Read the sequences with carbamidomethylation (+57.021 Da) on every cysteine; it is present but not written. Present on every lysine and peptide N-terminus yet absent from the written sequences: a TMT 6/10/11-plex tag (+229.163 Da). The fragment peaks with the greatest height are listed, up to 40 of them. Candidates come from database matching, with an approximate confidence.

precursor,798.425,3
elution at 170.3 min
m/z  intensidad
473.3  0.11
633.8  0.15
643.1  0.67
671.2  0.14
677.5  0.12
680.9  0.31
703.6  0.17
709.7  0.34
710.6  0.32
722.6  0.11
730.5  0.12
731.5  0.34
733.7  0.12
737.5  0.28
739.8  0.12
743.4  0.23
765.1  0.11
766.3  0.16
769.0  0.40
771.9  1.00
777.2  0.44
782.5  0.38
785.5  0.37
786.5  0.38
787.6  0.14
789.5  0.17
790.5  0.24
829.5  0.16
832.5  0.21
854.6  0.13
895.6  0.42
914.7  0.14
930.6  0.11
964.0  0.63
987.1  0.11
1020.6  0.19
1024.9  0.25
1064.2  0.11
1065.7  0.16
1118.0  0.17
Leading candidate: LSVNSVTAGDYSRPLHISTF
Estimated confidence: fairly high, 90%
Modifications: only the fixed ones
Molecular formula: C104[13C]4H170N27[15N]O33
Explained intensity: 34%
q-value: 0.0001
Order not fixed by the main ion series: L1-S5, A8-R13, P14-L15, T19-F20
Fragment matches: 643.1 = b16³⁺ or b4, 964.0 = b16²⁺, 895.6 = b15²⁺, 709.7 = b18³⁺, 680.9 = b17³⁺, 790.5 = b13²⁺, 832.5 = y15²⁺, 1020.6 = b17²⁺, 829.5 = b6, 730.5 = b5, 930.6 = b7, 1064.2 = b18²⁺

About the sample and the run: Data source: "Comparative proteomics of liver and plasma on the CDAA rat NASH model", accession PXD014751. The sample comes from Rattus norvegicus. Conditions of this sample: strain: Han Wistar (RjHan:WI); time: 12 weeks on diet; diet: CDAA and CSAA animals mixed in one TMT plex. Protein digestion was performed with trypsin. Instrument and fragmentation method: Orbitrap Fusion Lumos, CID. Fragment tolerance: 0.5 m/z.